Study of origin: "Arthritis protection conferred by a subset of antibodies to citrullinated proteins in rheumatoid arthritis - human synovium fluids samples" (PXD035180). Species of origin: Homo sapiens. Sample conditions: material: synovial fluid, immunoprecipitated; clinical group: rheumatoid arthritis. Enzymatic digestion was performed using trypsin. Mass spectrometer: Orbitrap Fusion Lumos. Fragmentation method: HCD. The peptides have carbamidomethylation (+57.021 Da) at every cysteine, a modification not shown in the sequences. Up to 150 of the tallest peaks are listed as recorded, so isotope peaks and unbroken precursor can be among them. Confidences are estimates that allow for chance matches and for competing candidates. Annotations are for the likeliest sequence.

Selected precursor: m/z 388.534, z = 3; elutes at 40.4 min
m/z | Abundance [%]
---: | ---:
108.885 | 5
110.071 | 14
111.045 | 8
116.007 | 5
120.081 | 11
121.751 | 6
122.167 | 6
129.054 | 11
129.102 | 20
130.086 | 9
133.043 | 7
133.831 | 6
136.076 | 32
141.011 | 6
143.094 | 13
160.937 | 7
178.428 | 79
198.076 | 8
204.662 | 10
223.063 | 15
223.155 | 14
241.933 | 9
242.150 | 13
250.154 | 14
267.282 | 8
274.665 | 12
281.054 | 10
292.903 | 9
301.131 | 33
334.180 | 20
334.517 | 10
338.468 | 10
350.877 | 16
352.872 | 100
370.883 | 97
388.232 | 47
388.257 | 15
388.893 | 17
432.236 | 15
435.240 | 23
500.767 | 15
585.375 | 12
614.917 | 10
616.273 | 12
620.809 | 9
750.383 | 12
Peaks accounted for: 435.24 is y3 +CKK | 274.67 is y4++ +L | 750.38 is y6 +SD | 432.24 is y7++ +L | 500.77 is y8++ +H | 334.18 is y8+++ | 301.13 is b2 +YH | 616.27 is b5 +LSD | 129.10 is y1-H2O | 130.09 is y1-NH3 | 110.07 is immonium H | 133.04 is immonium C(cam) | 136.08 is immonium Y | 334.52 is y8+++ isotope
Candidates, best first:
1) YHLSDLCKK, confident
Mods: only the fixed ones
Formula: C51H82N14O15S
Theoretical neutral mass: 1162.5805 Da
Intensity explained: 28%
Protein match: Immunoglobulin J chain (JCHAIN, P01591)
Observed mass: 1162.580 Da
Order not fixed by the main ion series: S4-D5, C7-K9